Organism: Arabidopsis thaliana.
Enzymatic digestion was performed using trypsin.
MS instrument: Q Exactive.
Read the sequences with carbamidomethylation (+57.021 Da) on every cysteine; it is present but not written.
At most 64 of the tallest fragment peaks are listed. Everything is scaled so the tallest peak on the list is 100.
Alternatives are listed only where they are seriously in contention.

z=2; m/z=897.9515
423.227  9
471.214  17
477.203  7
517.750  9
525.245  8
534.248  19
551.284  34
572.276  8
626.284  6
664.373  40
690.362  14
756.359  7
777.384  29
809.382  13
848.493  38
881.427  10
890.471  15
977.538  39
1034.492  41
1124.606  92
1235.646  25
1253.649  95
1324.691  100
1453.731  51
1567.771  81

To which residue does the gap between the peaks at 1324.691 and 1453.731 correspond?
Gap: 129.040 | Match: glutamate (E) | Residue mass: 129.043

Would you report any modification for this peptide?
None to report.

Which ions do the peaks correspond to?
y3 +EFK at 423.227, y4 +Q at 551.284, y5 +L at 664.373, y7 +AL at 848.493, y8 +E at 977.538, y9 +F at 1124.606, y10 +E at 1253.649, y11 +A at 1324.691, y12 +E at 1453.731, y13 +N at 1567.771, y10-H2O at 1235.646, int(EAEF) at 477.203

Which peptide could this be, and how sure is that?
- NLNEAEFEALLQEFK: 0.99

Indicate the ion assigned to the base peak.
m/z 1324.691, ion y11, the last 11 residues (AEFEALLQEFK), charge 1+.

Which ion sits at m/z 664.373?
At m/z 664.373 the ion is y5, which denotes the last 5 residues (LQEFK), charge 1+.

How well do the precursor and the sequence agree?
The computed m/z is 897.9491; the error is therefore +2.7 ppm.